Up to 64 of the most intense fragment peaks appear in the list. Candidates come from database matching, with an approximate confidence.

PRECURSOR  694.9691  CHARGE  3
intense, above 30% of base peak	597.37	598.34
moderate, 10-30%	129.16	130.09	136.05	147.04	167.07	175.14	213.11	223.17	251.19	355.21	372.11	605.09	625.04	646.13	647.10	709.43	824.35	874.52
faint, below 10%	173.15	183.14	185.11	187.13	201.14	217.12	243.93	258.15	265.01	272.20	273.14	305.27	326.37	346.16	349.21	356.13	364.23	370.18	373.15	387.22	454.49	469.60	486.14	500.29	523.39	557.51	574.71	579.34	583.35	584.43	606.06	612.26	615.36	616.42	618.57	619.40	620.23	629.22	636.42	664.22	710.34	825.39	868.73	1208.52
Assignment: EYAYHIPSSLDGS(+79.97)PHSSR
Assignment confidence: 98%
Modified residues: phosphorylation on S13 | Chemical formula: C87H128N25O33P | Theoretical neutral mass: 2081.8844 Da | Matched intensity: 26% | Bonds covered: 7 of 17 | Source protein: Adhesion G protein-coupled receptor A1 (Adgra1, Q8C4G9) | Position in protein: 457-474 | Species: Mus musculus | Observed mass: 2081.885 Da | Residues the ladder does not order: E1-A3, Y4-H5, I6-P7, S8-S13
Peak annotations: Imm-Y (136.05), y1 (175.14), y4^2+ (243.93), a2 (265.01), y3 (349.21), y7-98^2+ (355.21), b3 (364.23), y4 (486.14), y5 (583.35), y12-98^2+ or y11^2+ (605.09), b5-18 or y17-18^3+ (646.13), b5 (664.22), y7-98 (709.43), y8-98 (824.35), b7 (874.52), y12-98 (1208.52)

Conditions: Taxon: Mus musculus. MS instrument: Orbitrap Fusion Lumos. The fragment scans are low resolution (about ±0.5 m/z).